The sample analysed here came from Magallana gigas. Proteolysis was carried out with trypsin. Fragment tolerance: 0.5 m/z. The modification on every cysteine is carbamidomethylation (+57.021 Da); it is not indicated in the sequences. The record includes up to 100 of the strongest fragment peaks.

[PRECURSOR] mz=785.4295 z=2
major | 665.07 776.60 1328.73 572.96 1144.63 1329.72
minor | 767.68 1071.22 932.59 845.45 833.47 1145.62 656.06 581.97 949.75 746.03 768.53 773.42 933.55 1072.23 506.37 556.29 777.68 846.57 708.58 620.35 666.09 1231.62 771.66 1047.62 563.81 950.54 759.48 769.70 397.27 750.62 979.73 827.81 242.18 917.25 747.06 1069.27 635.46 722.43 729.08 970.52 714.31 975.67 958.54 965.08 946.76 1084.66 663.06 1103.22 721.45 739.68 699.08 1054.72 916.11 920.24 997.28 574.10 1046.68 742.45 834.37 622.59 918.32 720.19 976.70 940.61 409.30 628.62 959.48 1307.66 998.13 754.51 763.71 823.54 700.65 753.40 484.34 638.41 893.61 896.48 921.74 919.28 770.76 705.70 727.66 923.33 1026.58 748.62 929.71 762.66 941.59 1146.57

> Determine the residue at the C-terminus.
That is lysine (K).

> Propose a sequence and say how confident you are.
QLPSPDSPLEFLVK
Estimated probability: 99%

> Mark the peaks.
845.45 = y7; 932.59 = y8; 1047.62 = y9; 1144.63 = y10; 572.96 = y10^2; 1231.62 = y11; 1328.73 = y12; 665.07 = y12^2; 656.06 = y12-H2O^2; 620.35 = b6-H2O; 776.60 = precursor-H2O^2; 846.57 = y7+i; 933.55 = y8+i; 1145.62 = y10+i; 1329.72 = y12+i